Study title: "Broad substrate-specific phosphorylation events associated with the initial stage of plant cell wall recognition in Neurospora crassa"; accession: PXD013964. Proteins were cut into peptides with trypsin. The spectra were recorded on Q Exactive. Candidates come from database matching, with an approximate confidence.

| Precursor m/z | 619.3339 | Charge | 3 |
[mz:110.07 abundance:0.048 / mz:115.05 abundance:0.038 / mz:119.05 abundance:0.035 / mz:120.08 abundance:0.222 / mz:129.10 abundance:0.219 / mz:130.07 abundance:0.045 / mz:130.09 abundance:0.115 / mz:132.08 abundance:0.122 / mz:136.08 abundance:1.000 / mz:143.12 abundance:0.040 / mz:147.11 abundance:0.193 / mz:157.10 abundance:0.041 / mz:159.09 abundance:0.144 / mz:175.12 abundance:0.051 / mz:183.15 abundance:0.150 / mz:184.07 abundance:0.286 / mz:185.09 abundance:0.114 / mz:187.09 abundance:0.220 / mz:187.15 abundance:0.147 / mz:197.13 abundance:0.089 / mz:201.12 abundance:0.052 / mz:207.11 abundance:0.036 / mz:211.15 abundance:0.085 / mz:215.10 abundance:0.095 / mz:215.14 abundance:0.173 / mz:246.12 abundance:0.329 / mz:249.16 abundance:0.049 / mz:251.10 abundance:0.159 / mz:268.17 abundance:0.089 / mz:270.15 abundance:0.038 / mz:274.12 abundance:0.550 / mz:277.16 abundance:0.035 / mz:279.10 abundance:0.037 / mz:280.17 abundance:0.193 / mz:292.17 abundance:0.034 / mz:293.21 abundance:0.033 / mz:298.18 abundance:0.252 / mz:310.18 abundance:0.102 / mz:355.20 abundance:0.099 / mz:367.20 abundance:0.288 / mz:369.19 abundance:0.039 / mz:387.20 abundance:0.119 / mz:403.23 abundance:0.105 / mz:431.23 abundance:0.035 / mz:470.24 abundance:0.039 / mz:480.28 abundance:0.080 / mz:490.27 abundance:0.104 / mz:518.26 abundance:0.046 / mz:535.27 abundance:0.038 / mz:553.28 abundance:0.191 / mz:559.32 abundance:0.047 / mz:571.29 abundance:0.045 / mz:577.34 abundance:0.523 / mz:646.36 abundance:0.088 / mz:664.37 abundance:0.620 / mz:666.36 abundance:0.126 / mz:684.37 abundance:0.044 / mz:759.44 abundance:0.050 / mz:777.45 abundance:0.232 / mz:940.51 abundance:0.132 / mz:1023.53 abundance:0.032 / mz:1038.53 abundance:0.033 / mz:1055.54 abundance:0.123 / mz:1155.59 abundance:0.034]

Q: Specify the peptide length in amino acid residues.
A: 16 amino acid residues.

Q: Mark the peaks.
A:
* 147.11 = y1 +K
* 310.18 = y2 +Y
* 367.20 = y3 +G
* 480.28 = y4 +L
* 577.34 = y5 +P
* 664.37 = y6 +S
* 777.45 = y7 +L
* 940.51 = y8 +Y
* 1055.54 = y9 +D
* 274.12 = b2 +SW
* 387.20 = b3 +L
* 129.10 = y1-H2O
* 130.09 = y1-NH3
* 292.17 = y2-H2O
* 646.36 = y6-H2O
* 759.44 = y7-H2O
* 1038.53 = y9-NH3
* 369.19 = b3-H2O
* 470.24 = b4-H2O
* 571.29 = b5-H2O
* 684.37 = b6-H2O
* 246.12 = a2
* 157.10 = internal SP-CO
* 183.15 = internal PL-CO
* 185.09 = internal SP
* 187.15 = internal LT-CO
* 197.13 = internal LT-H2O
* 201.12 = internal LS
* 211.15 = internal PL
* 215.10 = internal VD
* 215.14 = internal LT
* 249.16 = internal YL-CO
* 251.10 = internal DY-CO
* 268.17 = internal PLG
* 277.16 = internal YL
* 279.10 = internal DY
* 280.17 = internal LSP-H2O
* 298.18 = internal LSP
* 355.20 = internal SPLG
* 431.23 = internal PLGY
* 136.08 = imm. Y
* 159.09 = imm. W

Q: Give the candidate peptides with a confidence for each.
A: SWLTTIVDYLSPLGYK (0.99)

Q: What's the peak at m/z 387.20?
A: m/z 387.20, ion b3, the first 3 residues (SWL), charge 1+.

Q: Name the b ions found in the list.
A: b2 and b3.

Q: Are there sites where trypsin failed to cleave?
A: The peptide contains none.

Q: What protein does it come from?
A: Carbamoyl phosphate synthase arginine-specific large chain, mitochondrial (arg-3, Q7SH52), residues 1037 to 1052.